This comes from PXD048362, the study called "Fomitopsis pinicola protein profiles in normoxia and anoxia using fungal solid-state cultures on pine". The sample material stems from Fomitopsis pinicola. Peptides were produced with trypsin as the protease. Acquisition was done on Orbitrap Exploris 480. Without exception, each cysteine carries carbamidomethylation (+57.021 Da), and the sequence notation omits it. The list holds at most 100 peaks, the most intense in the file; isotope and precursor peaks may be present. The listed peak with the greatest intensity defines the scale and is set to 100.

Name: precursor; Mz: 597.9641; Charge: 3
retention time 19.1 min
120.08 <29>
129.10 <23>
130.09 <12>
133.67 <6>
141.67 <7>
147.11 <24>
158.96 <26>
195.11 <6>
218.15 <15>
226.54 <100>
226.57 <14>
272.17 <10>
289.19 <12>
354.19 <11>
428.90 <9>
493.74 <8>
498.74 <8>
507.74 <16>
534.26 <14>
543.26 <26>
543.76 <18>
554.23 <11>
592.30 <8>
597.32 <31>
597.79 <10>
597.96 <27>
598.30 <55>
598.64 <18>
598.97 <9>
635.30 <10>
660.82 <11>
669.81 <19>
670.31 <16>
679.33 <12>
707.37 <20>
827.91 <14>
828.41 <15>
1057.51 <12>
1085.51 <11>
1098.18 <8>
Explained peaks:
147.11  y1 +K
218.15  y2 +A
289.19  y3 +A
707.37  y7
354.19  y7^2
827.91  y17^2
507.74  b10^2
1085.51  b11 +A
543.26  b11^2
635.30  b13^2 +PS
129.10  y1-H2O
130.09  y1-NH3
498.74  b10-H2O^2
534.26  b11-H2O^2
669.81  b14-H2O^2
592.30  parent-NH3^3
597.96  parent^3
120.08  imm. F
543.76  b11^2 13C
598.30  parent^3 13C
598.64  parent^3 13C2
598.97  parent^3 13C3
670.31  b14-H2O^2 13C
828.41  y17^2 13C
Candidate sequences: {"HGARYPTSGSAPSSFAAK": 0.90}
Monoisotopic mass: 1790.8700 Da | Mass error: +0.3 ppm | Cleavages seen: 7 of 17 | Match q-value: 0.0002 | Source protein: Phosphoglycerate mutase-like protein (FOMPIDRAFT_1046469, S8G0X2) | Measured neutral mass: 1790.870 Da | Order not shown by the fragments: G2-S10, P12-S13, S14-F15